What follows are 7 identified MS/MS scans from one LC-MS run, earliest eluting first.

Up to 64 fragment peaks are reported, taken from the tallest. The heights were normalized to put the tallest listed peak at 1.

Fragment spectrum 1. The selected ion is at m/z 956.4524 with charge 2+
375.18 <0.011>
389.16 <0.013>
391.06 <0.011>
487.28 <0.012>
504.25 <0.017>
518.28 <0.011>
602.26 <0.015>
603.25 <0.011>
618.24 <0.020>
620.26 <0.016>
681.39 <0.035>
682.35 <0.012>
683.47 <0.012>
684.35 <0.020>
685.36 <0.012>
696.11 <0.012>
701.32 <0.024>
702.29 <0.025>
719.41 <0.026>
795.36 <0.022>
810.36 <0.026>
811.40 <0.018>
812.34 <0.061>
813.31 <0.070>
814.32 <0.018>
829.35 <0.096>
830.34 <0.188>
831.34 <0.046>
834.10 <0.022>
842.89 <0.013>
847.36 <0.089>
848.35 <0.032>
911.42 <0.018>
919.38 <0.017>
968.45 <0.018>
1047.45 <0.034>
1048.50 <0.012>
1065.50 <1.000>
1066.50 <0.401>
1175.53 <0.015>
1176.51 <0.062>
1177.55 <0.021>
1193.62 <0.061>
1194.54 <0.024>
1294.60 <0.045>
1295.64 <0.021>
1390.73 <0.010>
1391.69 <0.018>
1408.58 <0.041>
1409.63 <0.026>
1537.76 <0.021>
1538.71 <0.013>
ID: LNFENTQPGTEYEIEK (confidence 0.99)
Marked peaks: b4 (504.25), y4 (518.28), b5 (618.24), y5 (681.39), y5 isotope (682.35), b6-H2O (701.32), b6-NH3 (702.29), b6 (719.41), y6 (810.36), b7-H2O (829.35), b7-NH3 (830.34), b7-NH3 isotope (831.34), b7 (847.36), b7 isotope (848.35), y7 (911.42), y9-H2O (1047.45), y9 (1065.50), y9 isotope (1066.50), y10-NH3 (1176.51), y10-NH3 isotope (1177.55), y10 (1193.62), y10 isotope (1194.54), y11 (1294.60), y11 isotope (1295.64), y12 (1408.58), y12 isotope (1409.63), y13 (1537.76), y13 isotope (1538.71)

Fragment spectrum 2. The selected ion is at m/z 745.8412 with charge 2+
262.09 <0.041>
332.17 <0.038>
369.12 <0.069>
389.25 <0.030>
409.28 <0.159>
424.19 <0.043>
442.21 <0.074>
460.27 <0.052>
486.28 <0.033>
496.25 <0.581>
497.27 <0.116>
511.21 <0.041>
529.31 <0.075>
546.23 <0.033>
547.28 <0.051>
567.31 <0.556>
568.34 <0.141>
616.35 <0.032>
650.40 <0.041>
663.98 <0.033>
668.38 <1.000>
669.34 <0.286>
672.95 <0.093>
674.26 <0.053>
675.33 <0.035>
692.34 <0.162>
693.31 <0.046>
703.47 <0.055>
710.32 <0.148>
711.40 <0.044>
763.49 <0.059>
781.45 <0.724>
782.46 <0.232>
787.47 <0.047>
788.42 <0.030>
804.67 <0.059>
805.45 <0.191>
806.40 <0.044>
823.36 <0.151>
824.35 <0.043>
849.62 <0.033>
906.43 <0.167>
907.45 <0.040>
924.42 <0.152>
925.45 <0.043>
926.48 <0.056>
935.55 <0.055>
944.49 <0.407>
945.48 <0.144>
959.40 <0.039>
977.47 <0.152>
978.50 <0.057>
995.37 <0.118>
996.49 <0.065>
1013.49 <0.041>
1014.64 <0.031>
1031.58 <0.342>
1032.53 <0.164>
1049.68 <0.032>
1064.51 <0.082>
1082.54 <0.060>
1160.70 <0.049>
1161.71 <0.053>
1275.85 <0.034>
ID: GASDESYLTASFSR (confidence 0.99)
Marked peaks: y2 (262.09), y3 (409.28), b5-H2O (442.21), b5 (460.27), y4 (496.25), y4 isotope (497.27), b6-H2O (529.31), b6 (547.28), y5 (567.31), y5 isotope (568.34), y6-H2O (650.40), y6 (668.38), y6 isotope (669.34), y12-H2O++ (672.95), b7-H2O (692.34), b7-H2O isotope (693.31), b7 (710.32), b7 isotope (711.40), y7-H2O (763.49), y7 (781.45), y7 isotope (782.46), b8-H2O (805.45), b8-H2O isotope (806.40), b8 (823.36), b8 isotope (824.35), b9-H2O (906.43), b9-H2O isotope (907.45), b9 (924.42), b9 isotope (925.45), y8-H2O (926.48), y8 (944.49), y8 isotope (945.48), b10-H2O (977.47), b10-H2O isotope (978.50), b10 (995.37), b10 isotope (996.49), y9-H2O (1013.49), y9-H2O isotope (1014.64), y9 (1031.58), y9 isotope (1032.53), b11-H2O (1064.51), b11 (1082.54), y10 (1160.70)

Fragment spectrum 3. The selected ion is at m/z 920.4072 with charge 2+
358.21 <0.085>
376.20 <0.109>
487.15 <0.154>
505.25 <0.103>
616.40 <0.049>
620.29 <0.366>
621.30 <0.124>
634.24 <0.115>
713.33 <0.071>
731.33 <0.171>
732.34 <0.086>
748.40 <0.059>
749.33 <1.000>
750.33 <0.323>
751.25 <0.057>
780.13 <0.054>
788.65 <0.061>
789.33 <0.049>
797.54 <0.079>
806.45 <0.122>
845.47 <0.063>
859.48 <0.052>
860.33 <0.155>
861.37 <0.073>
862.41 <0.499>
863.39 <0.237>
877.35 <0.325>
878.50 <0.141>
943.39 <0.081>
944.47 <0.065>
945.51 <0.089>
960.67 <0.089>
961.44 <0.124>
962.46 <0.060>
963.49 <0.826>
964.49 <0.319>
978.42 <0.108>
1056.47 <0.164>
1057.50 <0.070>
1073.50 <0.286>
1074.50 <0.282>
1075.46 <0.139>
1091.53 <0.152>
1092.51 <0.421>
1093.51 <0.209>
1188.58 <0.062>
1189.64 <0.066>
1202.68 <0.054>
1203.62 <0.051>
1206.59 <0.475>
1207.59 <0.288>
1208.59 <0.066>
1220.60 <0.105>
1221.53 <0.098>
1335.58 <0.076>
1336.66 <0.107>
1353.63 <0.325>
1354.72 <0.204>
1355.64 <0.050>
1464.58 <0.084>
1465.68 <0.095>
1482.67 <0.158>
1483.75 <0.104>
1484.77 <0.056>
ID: DLEEFNETIEDETQK (confidence 0.99)
Marked peaks: b3 or y3-H2O (358.21), y3 (376.20), b4 (487.15), y4 (505.25), b5-H2O (616.40), y5 (620.29), y5 isotope (621.30), b5 (634.24), b6-NH3 or y6-H2O (731.33), b6 (748.40), y6 (749.33), y6 isotope (750.33), y13-H2O++ (797.54), y13++ (806.45), y7-NH3 (845.47), b7-H2O (859.48), b7-NH3 (860.33), b7-NH3 isotope (861.37), y7 (862.41), y7 isotope (863.39), b7 (877.35), b7 isotope (878.50), y8-H2O (945.51), b8-NH3 (961.44), b8-NH3 isotope (962.46), y8 (963.49), y8 isotope (964.49), b8 (978.42), b9-H2O (1073.50), b9 (1091.53), y9 (1092.51), y9 isotope (1093.51), y10-H2O (1188.58), y10-NH3 (1189.64), y10 (1206.59), y10 isotope (1207.59), b10 (1220.60), b10 isotope (1221.53), y11-NH3 (1336.66), y11 (1353.63), y11 isotope (1354.72), b12 (1464.58), y12-NH3 (1465.68), y12 (1482.67), y12 isotope (1483.75)

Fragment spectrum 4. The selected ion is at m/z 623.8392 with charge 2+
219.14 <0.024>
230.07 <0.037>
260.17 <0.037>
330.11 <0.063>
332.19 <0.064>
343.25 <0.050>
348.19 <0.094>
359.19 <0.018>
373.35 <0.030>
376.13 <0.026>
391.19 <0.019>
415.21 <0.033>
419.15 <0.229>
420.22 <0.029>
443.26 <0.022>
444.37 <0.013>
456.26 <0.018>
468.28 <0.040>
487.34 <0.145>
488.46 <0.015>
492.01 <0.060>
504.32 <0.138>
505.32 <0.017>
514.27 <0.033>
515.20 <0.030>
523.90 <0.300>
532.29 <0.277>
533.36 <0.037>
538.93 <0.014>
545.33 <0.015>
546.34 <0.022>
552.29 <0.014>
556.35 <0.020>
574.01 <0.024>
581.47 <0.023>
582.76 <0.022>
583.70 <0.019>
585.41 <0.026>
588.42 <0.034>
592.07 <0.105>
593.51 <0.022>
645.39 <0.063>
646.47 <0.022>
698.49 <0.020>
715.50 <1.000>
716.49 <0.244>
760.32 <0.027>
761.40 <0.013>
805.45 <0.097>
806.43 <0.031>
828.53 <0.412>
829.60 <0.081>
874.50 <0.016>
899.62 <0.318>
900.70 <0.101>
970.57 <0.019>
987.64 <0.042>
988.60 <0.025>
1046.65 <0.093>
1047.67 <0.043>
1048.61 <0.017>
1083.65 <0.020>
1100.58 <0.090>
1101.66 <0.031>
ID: AEM[Oxidation]AIIDNLLK (confidence 0.99)
Marked peaks: y2 (260.17), b3-H2O (330.11), b3 (348.19), y3 (373.35), b4 (419.15), b4 isotope (420.22), y4 (487.34), y4 isotope (488.46), a5 (504.32), b5-H2O (514.27), y9++ (523.90), b5 (532.29), b5 isotope (533.36), y5-NH3 (585.41), y10++ (588.42), b6 (645.39), b6 isotope (646.47), y6-NH3 (698.49), y6 (715.50), y6 isotope (716.49), b7 (760.32), b7 isotope (761.40), y7 (828.53), y7 isotope (829.60), y8 (899.62), y8 isotope (900.70), b9 (987.64), b9 isotope (988.60), y9 (1046.65), y9 isotope (1047.67), b10-NH3 (1083.65), b10 (1100.58), b10 isotope (1101.66)

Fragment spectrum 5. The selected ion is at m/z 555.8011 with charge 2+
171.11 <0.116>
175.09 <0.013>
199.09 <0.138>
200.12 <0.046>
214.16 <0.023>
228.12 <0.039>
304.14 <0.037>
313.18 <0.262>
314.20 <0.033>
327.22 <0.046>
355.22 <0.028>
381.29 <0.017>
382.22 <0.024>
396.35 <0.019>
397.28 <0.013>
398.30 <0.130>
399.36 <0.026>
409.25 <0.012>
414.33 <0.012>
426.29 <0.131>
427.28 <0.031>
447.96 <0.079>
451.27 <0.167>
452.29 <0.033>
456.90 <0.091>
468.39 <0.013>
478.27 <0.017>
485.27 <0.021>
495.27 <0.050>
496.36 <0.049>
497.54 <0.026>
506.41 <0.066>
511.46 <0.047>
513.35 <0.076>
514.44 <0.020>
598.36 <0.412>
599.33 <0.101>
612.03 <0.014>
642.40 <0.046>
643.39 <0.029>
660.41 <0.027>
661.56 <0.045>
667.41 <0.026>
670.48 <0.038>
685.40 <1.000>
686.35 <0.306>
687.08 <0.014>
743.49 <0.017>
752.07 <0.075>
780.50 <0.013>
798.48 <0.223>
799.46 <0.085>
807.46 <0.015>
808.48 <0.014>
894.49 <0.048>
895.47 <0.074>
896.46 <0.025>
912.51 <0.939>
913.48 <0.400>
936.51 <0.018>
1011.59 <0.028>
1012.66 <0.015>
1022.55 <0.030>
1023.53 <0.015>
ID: VVNLSFFER (confidence 0.99)
Marked peaks: a2 (171.11), b2 (199.09), y2 (304.14), b3 (313.18), a4 (398.30), b4 (426.29), b4 isotope (427.28), y3 (451.27), y3 isotope (452.29), y7++ (456.90), b5-H2O (495.27), y8++ (506.41), b5 (513.35), b5 isotope (514.44), y4 (598.36), y4 isotope (599.33), b6-H2O (642.40), b6 (660.41), y5-H2O (667.41), y5 (685.40), y5 isotope (686.35), y6 (798.48), y6 isotope (799.46), b7 (807.46), y7-H2O (894.49), y7-NH3 (895.47), y7-NH3 isotope (896.46), y7 (912.51), y7 isotope (913.48), b8 (936.51), y8 (1011.59), y8 isotope (1012.66)

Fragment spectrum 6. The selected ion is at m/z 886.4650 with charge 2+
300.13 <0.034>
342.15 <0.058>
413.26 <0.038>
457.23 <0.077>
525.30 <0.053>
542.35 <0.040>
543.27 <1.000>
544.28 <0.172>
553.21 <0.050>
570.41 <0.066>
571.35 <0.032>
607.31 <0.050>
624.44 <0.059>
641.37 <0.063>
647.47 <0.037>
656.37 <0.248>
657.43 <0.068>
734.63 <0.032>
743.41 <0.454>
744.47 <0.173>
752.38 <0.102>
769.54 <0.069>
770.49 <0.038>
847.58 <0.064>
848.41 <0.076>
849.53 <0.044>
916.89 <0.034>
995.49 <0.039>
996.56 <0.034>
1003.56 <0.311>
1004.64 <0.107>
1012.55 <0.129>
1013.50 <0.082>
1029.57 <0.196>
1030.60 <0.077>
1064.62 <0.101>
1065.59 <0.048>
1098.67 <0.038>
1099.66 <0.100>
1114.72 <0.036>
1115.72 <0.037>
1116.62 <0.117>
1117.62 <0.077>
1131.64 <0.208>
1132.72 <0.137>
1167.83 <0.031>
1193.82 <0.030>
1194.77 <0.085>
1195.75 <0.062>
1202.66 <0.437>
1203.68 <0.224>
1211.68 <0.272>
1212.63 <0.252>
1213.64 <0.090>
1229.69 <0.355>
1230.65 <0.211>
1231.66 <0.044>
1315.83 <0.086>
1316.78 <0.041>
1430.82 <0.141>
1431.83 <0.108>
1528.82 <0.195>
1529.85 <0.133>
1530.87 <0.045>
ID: NNLDIAQLFSLPSDPK (confidence 0.99)
Marked peaks: b4 (457.23), y5-H2O (525.30), a5 (542.35), y5 (543.27), y5 isotope (544.28), b5-NH3 (553.21), b5 (570.41), b5 isotope (571.35), b6-NH3 (624.44), b6 (641.37), y6 (656.37), y6 isotope (657.43), y7 (743.41), y7 isotope (744.47), b7-NH3 (752.38), b7 (769.54), b7 isotope (770.49), y9 (1003.56), y9 isotope (1004.64), b9-NH3 (1012.55), b9-NH3 isotope (1013.50), b9 (1029.57), b9 isotope (1030.60), b10-H2O (1098.67), b10-NH3 (1099.66), b10 (1116.62), b10 isotope (1117.62), y10 (1131.64), y10 isotope (1132.72), y11 (1202.66), y11 isotope (1203.68), b11-H2O (1211.68), b11 (1229.69), b11 isotope (1230.65), y12 (1315.83), y12 isotope (1316.78), y13 (1430.82), y13 isotope (1431.83), b14 (1528.82), b14 isotope (1529.85)

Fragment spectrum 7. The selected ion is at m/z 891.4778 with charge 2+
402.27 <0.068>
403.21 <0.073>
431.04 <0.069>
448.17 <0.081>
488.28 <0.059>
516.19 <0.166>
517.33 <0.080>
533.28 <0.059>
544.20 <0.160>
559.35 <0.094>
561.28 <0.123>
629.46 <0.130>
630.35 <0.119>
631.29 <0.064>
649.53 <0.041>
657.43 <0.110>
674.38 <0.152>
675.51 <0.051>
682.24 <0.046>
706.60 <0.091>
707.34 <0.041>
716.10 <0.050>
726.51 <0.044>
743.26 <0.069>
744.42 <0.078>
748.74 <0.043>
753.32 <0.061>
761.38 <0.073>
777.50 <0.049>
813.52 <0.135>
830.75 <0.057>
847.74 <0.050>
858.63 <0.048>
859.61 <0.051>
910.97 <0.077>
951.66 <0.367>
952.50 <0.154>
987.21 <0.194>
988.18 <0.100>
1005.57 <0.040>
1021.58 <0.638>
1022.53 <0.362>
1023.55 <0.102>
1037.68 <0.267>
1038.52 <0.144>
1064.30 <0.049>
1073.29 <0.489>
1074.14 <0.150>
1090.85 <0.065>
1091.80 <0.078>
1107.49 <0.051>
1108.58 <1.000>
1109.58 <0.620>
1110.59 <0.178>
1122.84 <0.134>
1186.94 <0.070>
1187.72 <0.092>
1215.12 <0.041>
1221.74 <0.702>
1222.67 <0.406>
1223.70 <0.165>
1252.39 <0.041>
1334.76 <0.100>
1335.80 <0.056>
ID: YGLNIISPFAFANNLK (confidence 0.90)
Marked peaks: b4 (448.17), y4 (488.28), a5 (533.28), b5-NH3 (544.20), y5 (559.35), b5 (561.28), b6-NH3 (657.43), b6 (674.38), b6 isotope (675.51), y6 (706.60), b7-NH3 (744.42), b7 (761.38), y7 (777.50), b8 (858.63), b9 (1005.57), y9 (1021.58), y9 isotope (1022.53), y10 (1108.58), y10 isotope (1109.58), y11 (1221.74), y11 isotope (1222.67), b11 (1223.70), y12 (1334.76), y12 isotope (1335.80)

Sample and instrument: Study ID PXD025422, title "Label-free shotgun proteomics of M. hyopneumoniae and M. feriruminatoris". Organisms in this study: Mesomycoplasma hyopneumoniae 232 and Mycoplasma feriruminatoris. For digestion, trypsin was used. Mass spectrometer LTQ Orbitrap Velos, fragmentation CID. MS2 resolution: low (0.5 m/z tolerance).